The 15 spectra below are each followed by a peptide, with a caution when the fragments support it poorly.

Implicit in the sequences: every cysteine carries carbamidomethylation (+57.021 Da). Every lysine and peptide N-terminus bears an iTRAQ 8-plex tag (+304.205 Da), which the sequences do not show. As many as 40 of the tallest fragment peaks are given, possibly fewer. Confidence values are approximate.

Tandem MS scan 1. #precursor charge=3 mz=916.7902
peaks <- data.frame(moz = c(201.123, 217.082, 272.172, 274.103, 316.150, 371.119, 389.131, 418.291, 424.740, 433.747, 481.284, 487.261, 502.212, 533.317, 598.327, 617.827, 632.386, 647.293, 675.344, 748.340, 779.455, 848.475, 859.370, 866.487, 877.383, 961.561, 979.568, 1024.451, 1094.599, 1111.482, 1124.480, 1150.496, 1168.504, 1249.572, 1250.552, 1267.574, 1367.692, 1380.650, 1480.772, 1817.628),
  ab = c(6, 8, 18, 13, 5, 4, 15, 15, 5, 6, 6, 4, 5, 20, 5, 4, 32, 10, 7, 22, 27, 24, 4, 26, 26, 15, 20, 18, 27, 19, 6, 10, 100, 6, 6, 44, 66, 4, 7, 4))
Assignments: {"272.172": "y2", "487.261": "y4", "647.293": "y5", "748.340": "y6", "877.383": "y7", "1024.451": "y8", "1111.482": "y9", "1168.504": "y10", "1267.574": "y11", "1380.650": "y12", "418.291": "b1", "533.317": "b2", "632.386": "b3", "779.455": "b4", "866.487": "b5", "979.568": "b6", "1094.599": "b7", "1367.692": "b10", "1480.772": "b11", "859.370": "y7-H2O", "1150.496": "y10-H2O", "1249.572": "y11-H2O", "1250.552": "y11-NH3", "848.475": "b5-H2O", "961.561": "b6-H2O", "201.123": "internal-SI", "217.082": "internal-DT", "274.103": "internal-DTG", "316.150": "internal-SID", "389.131": "internal-DTGD"}
Possible peptides: {"IDVFSIDTGDIVGSFETCNTPR selected as M+1": "high"}
Intensity explained: 92%; Cleavages seen: 17 of 21; Residues whose order the peaks leave open: T8-D10, N19-T20, P21-R22

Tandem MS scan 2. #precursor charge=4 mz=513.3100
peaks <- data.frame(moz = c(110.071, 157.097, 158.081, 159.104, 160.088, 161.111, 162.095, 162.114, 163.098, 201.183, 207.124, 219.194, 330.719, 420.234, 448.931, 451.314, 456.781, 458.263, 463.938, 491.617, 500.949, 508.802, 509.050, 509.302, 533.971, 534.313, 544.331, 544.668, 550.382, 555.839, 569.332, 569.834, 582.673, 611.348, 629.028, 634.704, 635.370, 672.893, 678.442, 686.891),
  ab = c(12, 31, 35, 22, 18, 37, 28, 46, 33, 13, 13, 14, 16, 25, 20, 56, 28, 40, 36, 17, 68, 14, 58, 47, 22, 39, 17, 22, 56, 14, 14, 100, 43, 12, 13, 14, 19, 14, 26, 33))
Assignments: {"451.314": "y1", "550.382": "y2", "678.442": "y3", "456.781": "y5++", "544.331": "y10+++", "420.234": "b1", "534.313": "b5++", "569.834": "b6++", "686.891": "b8++", "458.263": "b8+++", "500.949": "b9+++", "533.971": "b10+++", "508.802": "parent-H2O++++", "509.050": "parent-NH3++++", "110.071": "H immonium", "509.302": "parent-NH3++++ 13C", "544.668": "y10+++ 13C"}
Possible peptides: {"DAGSKAPHQVK": "high"}
Mass error: +0.5 ppm; Intensity explained: 56%; Cleavages seen: 6 of 10; Residues whose order the peaks leave open: A2-K5, P7-H8

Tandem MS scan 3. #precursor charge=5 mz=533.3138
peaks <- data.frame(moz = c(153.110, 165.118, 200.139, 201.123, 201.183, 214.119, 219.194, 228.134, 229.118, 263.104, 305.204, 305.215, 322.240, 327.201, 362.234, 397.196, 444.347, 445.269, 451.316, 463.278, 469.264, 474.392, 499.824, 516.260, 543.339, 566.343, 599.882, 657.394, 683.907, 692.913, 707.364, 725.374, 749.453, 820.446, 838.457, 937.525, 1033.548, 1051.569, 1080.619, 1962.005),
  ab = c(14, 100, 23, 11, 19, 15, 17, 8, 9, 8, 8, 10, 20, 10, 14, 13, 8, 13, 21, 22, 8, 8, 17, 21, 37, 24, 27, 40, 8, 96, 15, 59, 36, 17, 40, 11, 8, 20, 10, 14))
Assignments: {"451.316": "y1", "566.343": "y2", "499.824": "y3++", "543.339": "y4++", "599.882": "y5++", "657.394": "y6++", "692.913": "y7++", "749.453": "y8++", "362.234": "b1", "463.278": "b2", "725.374": "b4", "838.457": "b5", "937.525": "b6", "1051.569": "b7", "683.907": "y7-H2O++", "445.269": "b2-H2O", "707.364": "b4-H2O", "820.446": "b5-H2O", "1033.548": "b7-H2O", "200.139": "internal-NI-CO", "201.123": "internal-LS", "214.119": "internal-VN", "228.134": "internal-NI", "229.118": "internal-DL", "263.104": "internal-FD", "327.201": "internal-LVN", "305.215": "whole tag"}
Possible peptides: {"GTFDLVNILADLSKDK selected as M+1": "high"}
Intensity explained: 70%; Cleavages seen: 14 of 15; Residues whose order the peaks leave open: F3-D4

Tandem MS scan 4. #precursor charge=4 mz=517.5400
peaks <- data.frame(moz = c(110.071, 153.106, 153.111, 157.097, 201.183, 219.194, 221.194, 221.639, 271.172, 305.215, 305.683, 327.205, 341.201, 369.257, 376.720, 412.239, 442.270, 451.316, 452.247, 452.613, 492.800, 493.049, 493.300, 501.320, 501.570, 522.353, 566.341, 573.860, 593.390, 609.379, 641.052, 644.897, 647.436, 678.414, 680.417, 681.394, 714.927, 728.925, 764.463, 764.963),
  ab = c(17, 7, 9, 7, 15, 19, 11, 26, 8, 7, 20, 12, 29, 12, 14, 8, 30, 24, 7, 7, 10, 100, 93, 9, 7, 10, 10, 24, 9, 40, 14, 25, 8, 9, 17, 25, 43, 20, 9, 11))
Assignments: {"451.316": "y1", "647.436": "y3", "573.860": "y7++", "609.379": "y8++", "644.897": "y9++", "680.417": "y10++", "442.270": "b1", "221.639": "b1++", "271.172": "b2++", "714.927": "y11-H3PO4++", "764.463": "y12-H3PO4++", "305.683": "b3-H3PO4++", "681.394": "b4-H3PO4", "341.201": "b4-H3PO4++", "376.720": "b5-H3PO4++", "412.239": "b6-H3PO4++", "493.049": "parent-H3PO4++++", "327.205": "internal-AAAI", "110.071": "H immonium", "305.215": "whole tag", "493.300": "parent-H3PO4++++ 13C", "764.963": "y12-H3PO4++ 13C"}
Possible peptides: {"HVS[Phospho]AAAITERPVK": "high"}
Mass error: -9.2 ppm; Intensity explained: 75%; Cleavages seen: 8 of 12; Residues whose order the peaks leave open: I7-R10, P11-V12

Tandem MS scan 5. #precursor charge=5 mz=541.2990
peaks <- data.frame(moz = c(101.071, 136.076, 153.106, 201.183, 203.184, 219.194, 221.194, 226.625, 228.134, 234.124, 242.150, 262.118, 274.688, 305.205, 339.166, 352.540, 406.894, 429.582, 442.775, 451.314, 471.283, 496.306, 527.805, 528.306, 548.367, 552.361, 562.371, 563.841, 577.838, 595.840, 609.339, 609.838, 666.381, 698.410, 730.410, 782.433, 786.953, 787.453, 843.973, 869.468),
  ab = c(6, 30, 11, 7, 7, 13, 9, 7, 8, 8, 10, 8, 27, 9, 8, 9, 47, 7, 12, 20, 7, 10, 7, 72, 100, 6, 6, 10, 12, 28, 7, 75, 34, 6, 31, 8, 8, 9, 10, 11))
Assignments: {"451.314": "y1", "548.367": "y2", "274.688": "y2++", "782.433": "y4", "869.468": "y5", "442.775": "b2++", "471.283": "b3++", "528.306": "b4++", "609.838": "b5++", "666.381": "b6++", "730.410": "b7++", "786.953": "b8++", "843.973": "b9++", "228.134": "internal-LN", "234.124": "internal-NF-CO", "242.150": "internal-IQ", "262.118": "internal-NF", "101.071": "Q immonium", "136.076": "Y immonium", "787.453": "b8++ 13C"}
Possible peptides: {"M[Oxidation]KGNYIQLNFSSM[Oxidation]PK": "high"}
Mass error: -4.2 ppm; Intensity explained: 69%; Cleavages seen: 12 of 14; Residues whose order the peaks leave open: M1-K2, S12-M13

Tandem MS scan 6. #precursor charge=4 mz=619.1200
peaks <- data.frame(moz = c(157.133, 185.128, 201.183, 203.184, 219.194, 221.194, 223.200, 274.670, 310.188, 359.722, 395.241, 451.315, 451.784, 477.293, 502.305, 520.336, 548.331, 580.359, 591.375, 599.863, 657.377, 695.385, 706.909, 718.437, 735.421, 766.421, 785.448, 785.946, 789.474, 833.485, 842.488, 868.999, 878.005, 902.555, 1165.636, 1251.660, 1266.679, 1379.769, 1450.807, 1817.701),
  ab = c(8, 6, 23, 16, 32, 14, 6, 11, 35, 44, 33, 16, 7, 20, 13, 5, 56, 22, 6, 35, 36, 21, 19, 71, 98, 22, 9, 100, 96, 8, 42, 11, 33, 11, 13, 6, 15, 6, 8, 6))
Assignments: {"451.315": "y1", "580.359": "y2", "695.385": "y3", "766.421": "y4", "599.863": "y5++", "657.377": "y6++", "706.909": "y7++", "735.421": "y8++", "785.946": "y9++", "842.488": "y10++", "878.005": "y11++", "477.293": "b2", "548.331": "b3", "718.437": "b5", "789.474": "b6", "902.555": "b7", "833.485": "y10-H2O++", "868.999": "y11-H2O++", "520.336": "a3", "157.133": "internal-AL-CO", "185.128": "internal-AL"}
Possible peptides: {"TAAAVALTGVDKADEK selected as M+1": "high"}
Intensity explained: 71%; Cleavages seen: 13 of 15; Residues whose order the peaks leave open: T1-A2, A4-V5

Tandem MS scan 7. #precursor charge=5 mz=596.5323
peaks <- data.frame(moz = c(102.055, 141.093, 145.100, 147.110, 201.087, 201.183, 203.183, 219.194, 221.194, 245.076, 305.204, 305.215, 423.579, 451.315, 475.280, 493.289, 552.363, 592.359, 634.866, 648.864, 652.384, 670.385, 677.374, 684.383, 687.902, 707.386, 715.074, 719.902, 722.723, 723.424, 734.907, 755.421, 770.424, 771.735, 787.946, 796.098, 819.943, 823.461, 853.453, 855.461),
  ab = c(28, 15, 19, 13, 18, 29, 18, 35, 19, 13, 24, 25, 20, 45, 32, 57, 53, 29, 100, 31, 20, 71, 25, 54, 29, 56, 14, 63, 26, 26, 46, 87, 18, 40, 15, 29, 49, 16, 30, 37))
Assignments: {"451.315": "y1", "552.363": "y2", "648.864": "y8++", "684.383": "y9++", "719.902": "y10++", "755.421": "y11++", "819.943": "y12++", "855.461": "y13++", "796.098": "y16+++", "493.289": "b2", "592.359": "b3", "707.386": "b4", "634.866": "b6++", "670.385": "b7++", "734.907": "b8++", "770.424": "b9++", "722.723": "b15+++", "771.735": "b16+++", "652.384": "y9-CH4SO++", "687.902": "y10-CH4SO++", "723.424": "y11-CH4SO++", "787.946": "y12-CH4SO++", "823.461": "y13-CH4SO++", "475.280": "b2-H2O", "201.087": "internal-AE", "245.076": "internal-DE", "677.374": "internal-DEK", "102.055": "E immonium", "305.215": "whole tag"}
Possible peptides: {"STVDEKAEAAAAREQM[Oxidation]ITK selected as M+1": "high"}
Intensity explained: 83%; Cleavages seen: 13 of 18; Residues whose order the peaks leave open: S1-T2, E5-K6, A12-Q15

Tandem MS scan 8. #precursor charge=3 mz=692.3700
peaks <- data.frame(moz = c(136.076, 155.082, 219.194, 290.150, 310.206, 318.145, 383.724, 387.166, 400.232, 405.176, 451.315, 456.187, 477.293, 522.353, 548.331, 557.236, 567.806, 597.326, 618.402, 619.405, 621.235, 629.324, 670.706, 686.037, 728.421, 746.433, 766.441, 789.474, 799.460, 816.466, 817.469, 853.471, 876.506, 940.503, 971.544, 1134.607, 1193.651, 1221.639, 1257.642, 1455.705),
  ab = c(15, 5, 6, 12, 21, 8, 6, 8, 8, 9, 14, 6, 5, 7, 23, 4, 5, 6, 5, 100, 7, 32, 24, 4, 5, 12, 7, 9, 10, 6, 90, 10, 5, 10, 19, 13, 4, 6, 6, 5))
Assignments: {"451.315": "y1", "522.353": "y2", "619.405": "y3", "310.206": "y3++", "766.441": "y4", "383.724": "y4++", "853.471": "y5", "940.503": "y6", "1257.642": "y9", "629.324": "y9++", "477.293": "b2", "548.331": "b3", "746.433": "b5", "817.469": "b6", "971.544": "b8", "1134.607": "b9", "1221.639": "b10", "1455.705": "b12", "876.506": "y6-CH4SO", "597.326": "y9-CH4SO++", "728.421": "b5-H2O", "799.460": "b6-H2O", "789.474": "a6", "1193.651": "a10", "670.706": "parent-CH4SO+++", "686.037": "parent-H2O+++", "155.082": "internal-PG", "318.145": "internal-PGY", "405.176": "internal-PGYS", "136.076": "Y immonium"}
Possible peptides: {"ATAPTAPGYSSM[Oxidation]PAK selected as M+1": "high"}
Intensity explained: 88%; Cleavages seen: 11 of 14; Residues whose order the peaks leave open: A1-T2, P4-T5, P7-G8

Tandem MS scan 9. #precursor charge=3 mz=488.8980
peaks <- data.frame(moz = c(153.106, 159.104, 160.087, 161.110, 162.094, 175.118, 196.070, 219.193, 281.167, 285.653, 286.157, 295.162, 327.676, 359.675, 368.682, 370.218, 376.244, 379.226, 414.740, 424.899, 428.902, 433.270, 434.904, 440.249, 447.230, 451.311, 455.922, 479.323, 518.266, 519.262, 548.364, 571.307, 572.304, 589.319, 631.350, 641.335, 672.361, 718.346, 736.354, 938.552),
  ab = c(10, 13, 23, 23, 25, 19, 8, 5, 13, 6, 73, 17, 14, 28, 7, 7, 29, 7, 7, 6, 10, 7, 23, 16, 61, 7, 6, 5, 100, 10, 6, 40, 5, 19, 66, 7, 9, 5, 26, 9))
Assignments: {"175.118": "y1", "447.230": "y4", "518.266": "y5", "631.350": "y6", "433.270": "b2", "589.319": "b4-H3PO4", "736.354": "b5-H3PO4", "519.262": "y5 13C"}
Possible peptides: {"AGS[Phospho]SM[Oxidation]LASNAR": "low", "AGSS[Phospho]M[Oxidation]LASNAR": "low"}

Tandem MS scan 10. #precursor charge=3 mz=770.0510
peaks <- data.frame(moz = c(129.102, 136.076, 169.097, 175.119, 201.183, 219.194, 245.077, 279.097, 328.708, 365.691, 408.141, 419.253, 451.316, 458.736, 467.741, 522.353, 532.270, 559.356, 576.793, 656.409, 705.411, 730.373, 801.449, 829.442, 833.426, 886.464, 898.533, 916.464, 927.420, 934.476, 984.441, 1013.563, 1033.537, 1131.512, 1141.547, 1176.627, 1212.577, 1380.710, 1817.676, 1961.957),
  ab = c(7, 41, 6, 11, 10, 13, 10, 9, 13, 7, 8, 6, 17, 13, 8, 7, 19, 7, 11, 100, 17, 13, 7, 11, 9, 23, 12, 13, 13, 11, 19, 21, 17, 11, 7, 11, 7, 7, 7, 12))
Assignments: {"175.119": "y1", "559.356": "y5", "656.409": "y6", "328.708": "y6++", "898.533": "y8", "1013.563": "y9", "1176.627": "y10", "1380.710": "y12", "419.253": "b1", "927.420": "b5", "984.441": "b6", "1131.512": "b7", "730.373": "b4-H3PO4", "829.442": "b5-H3PO4", "886.464": "b6-H3PO4", "1033.537": "b7-H3PO4", "169.097": "internal-PA", "245.077": "internal-DE", "279.097": "internal-YD", "408.141": "internal-YDE", "136.076": "Y immonium"}
Possible peptides: {"NQS[Phospho]NVGFYDELPALSLR selected as M+1": "high"}
Intensity explained: 65%; Cleavages seen: 9 of 16; Residues whose order the peaks leave open: Q2-V5, E10-L11, A13-L16

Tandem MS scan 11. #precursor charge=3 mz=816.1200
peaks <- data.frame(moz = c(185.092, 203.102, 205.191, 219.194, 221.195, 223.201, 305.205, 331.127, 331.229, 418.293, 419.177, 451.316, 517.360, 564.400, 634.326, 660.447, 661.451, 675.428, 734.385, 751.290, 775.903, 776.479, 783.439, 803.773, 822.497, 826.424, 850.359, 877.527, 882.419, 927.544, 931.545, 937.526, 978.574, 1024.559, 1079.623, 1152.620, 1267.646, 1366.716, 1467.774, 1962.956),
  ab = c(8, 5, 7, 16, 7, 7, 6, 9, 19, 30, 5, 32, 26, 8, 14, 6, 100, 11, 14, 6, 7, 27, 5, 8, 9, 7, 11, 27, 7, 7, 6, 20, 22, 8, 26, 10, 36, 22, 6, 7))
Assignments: {"451.316": "y1", "564.400": "y2", "661.451": "y3", "331.229": "y3++", "776.479": "y4", "877.527": "y5", "978.574": "y6", "1079.623": "y7", "418.293": "b1", "517.360": "b2", "675.428": "b4", "822.497": "b5", "937.526": "b6", "1024.559": "b7", "1152.620": "b8", "1267.646": "b9", "1366.716": "b10", "1467.774": "b11", "185.092": "internal-TT-H2O", "203.102": "internal-TT", "331.127": "internal-DSQ", "419.177": "internal-TTTD"}
Possible peptides: {"IVGTFDSQDVTTTDPIK selected as M+1": "high"}
Intensity explained: 76%; Cleavages seen: 15 of 16; Residues whose order the peaks leave open: G3-T4

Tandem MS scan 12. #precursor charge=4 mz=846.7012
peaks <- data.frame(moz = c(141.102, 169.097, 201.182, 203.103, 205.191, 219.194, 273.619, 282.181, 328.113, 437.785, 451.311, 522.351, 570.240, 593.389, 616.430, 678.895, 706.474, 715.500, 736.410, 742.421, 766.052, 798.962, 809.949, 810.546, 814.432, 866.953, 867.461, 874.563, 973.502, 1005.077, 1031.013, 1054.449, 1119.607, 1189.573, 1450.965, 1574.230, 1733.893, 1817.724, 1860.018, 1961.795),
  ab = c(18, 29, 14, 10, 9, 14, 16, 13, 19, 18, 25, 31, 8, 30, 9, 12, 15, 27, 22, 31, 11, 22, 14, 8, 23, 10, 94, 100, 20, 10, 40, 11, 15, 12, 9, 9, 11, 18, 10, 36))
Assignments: {"451.311": "y1", "522.351": "y2", "593.389": "y3", "706.474": "y4", "874.563": "y6", "437.785": "y6++", "678.895": "b6++", "736.410": "b7++", "809.949": "b8++", "1733.893": "b9", "867.461": "b9++", "973.502": "b11++", "1031.013": "b12++", "1189.573": "b15-H2O++", "141.102": "internal-PA-CO", "169.097": "internal-PA", "282.181": "internal-LPA", "328.113": "internal-DPD"}
Possible peptides: {"YKVEEVDFDPDDM[Oxidation]TSLPAIAAK selected as M+1": "high"}
Intensity explained: 61%; Cleavages seen: 11 of 21; Residues whose order the peaks leave open: Y1-V6, P10-D11, M13-L16, P17-A18

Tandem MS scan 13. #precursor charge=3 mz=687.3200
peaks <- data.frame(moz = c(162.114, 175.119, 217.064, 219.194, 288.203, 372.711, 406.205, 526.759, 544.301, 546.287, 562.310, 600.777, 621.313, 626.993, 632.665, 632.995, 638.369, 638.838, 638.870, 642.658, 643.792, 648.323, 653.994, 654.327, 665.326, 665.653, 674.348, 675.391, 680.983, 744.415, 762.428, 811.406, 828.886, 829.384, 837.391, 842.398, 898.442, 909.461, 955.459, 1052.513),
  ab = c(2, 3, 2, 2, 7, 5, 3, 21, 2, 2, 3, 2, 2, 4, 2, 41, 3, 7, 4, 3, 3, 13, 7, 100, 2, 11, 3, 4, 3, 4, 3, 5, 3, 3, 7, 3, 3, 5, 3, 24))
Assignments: -
Possible peptides: unknown

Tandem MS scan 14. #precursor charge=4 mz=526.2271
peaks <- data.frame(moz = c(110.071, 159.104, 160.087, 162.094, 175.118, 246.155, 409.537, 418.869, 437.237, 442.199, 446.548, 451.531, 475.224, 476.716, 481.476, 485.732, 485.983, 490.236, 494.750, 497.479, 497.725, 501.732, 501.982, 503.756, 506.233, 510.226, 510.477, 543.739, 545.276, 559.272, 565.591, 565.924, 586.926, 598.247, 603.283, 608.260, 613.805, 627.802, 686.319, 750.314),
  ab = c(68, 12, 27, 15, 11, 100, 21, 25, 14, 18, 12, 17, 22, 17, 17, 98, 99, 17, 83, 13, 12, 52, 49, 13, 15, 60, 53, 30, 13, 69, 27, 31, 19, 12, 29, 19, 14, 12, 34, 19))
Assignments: {"175.118": "y1", "246.155": "y2", "475.224": "y4", "603.283": "y5", "750.314": "y6", "543.739": "b6++", "608.260": "b7++", "451.531": "b8+++", "686.319": "y6-CH4SO", "437.237": "b5-H3PO4++", "494.750": "b6-H3PO4++", "559.272": "b7-H3PO4++", "627.802": "b8-H3PO4++", "501.732": "parent-H3PO4++++", "510.226": "parent-CH4SO++++", "110.071": "H immonium", "501.982": "parent-H3PO4++++ 13C", "510.477": "parent-CH4SO++++ 13C"}
Possible peptides: {"RLS[Phospho]DDDEHM[Oxidation]QNDAR": "high"}
Mass error: -2.2 ppm; Intensity explained: 58%; Cleavages seen: 7 of 13; Residues whose order the peaks leave open: R1-D6, N11-D12

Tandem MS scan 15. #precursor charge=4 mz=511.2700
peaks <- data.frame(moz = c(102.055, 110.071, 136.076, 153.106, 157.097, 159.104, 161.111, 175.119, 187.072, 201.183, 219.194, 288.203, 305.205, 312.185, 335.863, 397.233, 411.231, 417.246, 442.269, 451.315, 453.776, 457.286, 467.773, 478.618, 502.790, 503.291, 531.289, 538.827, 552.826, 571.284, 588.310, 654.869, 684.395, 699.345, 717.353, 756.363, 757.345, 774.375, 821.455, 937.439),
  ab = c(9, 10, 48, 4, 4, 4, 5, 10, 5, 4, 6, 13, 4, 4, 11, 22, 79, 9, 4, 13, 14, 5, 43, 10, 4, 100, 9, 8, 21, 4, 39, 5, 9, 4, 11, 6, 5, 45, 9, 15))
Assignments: {"175.119": "y1", "288.203": "y2", "417.246": "y3", "531.289": "y4", "588.310": "y5", "717.353": "y6", "774.375": "y7", "937.439": "y8", "442.269": "b1", "684.395": "b3", "821.455": "b4", "411.231": "b4++", "467.773": "b5++", "312.185": "b5+++", "503.291": "b6++", "335.863": "b6+++", "552.826": "b7++", "571.284": "y5-NH3", "699.345": "y6-H2O", "756.363": "y7-H2O", "757.345": "y7-NH3", "187.072": "internal-GE", "102.055": "E immonium", "110.071": "H immonium", "136.076": "Y immonium"}
Possible peptides: {"HLEHIAVYGEGNELR selected as M+1": "high"}
Intensity explained: 82%; Cleavages seen: 13 of 14; Residues whose order the peaks leave open: L2-E3

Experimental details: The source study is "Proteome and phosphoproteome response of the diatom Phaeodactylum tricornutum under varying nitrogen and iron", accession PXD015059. Sample from Phaeodactylum tricornutum. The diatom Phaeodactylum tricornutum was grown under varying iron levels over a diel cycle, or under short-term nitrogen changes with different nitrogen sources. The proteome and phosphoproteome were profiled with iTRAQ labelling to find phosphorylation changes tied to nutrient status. Recorded on LTQ Orbitrap Velos.